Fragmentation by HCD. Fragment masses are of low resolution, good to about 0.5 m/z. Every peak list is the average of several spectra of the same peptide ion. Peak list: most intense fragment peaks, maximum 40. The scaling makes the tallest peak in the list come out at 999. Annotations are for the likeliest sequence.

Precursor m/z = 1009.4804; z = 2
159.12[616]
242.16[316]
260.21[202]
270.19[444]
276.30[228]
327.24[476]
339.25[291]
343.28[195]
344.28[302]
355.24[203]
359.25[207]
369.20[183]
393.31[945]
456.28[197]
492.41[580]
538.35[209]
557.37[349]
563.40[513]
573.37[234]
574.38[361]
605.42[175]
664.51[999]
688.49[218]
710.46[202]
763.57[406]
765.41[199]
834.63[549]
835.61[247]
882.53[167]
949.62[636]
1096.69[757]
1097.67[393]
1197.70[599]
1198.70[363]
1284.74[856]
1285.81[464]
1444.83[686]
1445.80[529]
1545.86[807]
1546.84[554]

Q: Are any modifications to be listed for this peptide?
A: Yes. Modification entry: carbamidomethylation on C7.

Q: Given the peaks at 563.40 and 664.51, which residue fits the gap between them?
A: The gap equals 101.11 and corresponds to threonine (T), which has a residue mass of 101.05.

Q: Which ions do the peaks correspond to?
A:
664.51: y6
393.31: y3
1284.74: y12
1545.86: y14
1096.69: y10
1444.83: y13
949.62: y9
159.12: a2
1197.70: y11
492.41: y4
1546.84: y14 iso1
834.63: y8
1445.80: y13 iso1
563.40: y5
327.24: b4-H2O
1285.81: y12 iso1
270.19: b3-H2O
763.57: y7
1097.67: y10 iso1
1198.70: y11 iso1
574.38: b6
557.37: b6-NH3
835.61: y8 iso1
276.30: y2-H2O
260.21: a3
456.28: b5-NH3

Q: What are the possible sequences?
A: DATGQTC(+57.02)STFDAVTAVVFK
Estimated probability: 0.99
Runners-up: none close